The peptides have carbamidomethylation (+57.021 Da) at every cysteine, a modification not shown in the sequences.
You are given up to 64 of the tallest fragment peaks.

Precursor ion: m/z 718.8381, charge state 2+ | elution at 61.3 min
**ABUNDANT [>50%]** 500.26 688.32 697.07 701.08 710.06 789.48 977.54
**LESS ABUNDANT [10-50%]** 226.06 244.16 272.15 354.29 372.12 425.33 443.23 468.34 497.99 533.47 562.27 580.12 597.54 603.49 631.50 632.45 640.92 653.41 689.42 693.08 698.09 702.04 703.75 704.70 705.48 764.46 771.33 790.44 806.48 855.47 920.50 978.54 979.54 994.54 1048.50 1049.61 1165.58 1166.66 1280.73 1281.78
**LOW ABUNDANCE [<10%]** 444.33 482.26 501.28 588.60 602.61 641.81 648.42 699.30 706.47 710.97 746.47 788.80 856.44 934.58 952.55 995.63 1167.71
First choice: [Formyl]-GASQAGMTGYGRPR
Probability correct: 90%
Chemical formula: C58H93N21O20S; Matched intensity: 59%; Cleavages seen: 10 of 13; Source protein: Transgelin (TAGLN, Q01995); Residues: 184-197; Precursor neutral mass: 1435.662 Da; Order not fixed by the main ion series: G1-A2, G11-R12, P13-R14
Explained peaks: 272.15 (y2), 648.42 (y5), 705.48 (y6), 806.48 (y7), 994.54 (y9), 497.99 (y9++), 533.47 (y10++), 597.54 (y11++), 1280.73 (y12), 640.92 (y12++), 244.16 (b3), 372.12 (b4), 443.23 (b5), 500.26 (b6), 952.55 (b10), 1165.58 (b12), 468.34 (y4-NH3), 920.50 (y8-NH3), 977.54 (y9-NH3), 226.06 (b3-H2O), 354.29 (b4-H2O), 425.33 (b5-H2O), 482.26 (b6-H2O), 771.33 (b9-H2O), 789.48 (b9 or y7-NH3), 710.06 (precursor-H2O++), 444.33 (b5 M+1), 501.28 (b6 M+1), 706.47 (y6 M+1), 978.54 (y9-NH3 M+1), 995.63 (y9 M+1), 1166.66 (b12 M+1), 1281.78 (y12 M+1)

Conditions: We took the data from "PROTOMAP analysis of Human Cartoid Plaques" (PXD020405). The sample originates from Homo sapiens. Sample conditions: material: carotid atherosclerotic plaque tissue; clinical group: carotid atherosclerosis; method: SDS-PAGE in-gel tryptic digest, label-free LC-MS/MS; fraction: gel band 20. Peptides were produced with trypsin as the protease. Which fragmentation method? CID. The fragment scans are low resolution (about ±0.5 m/z).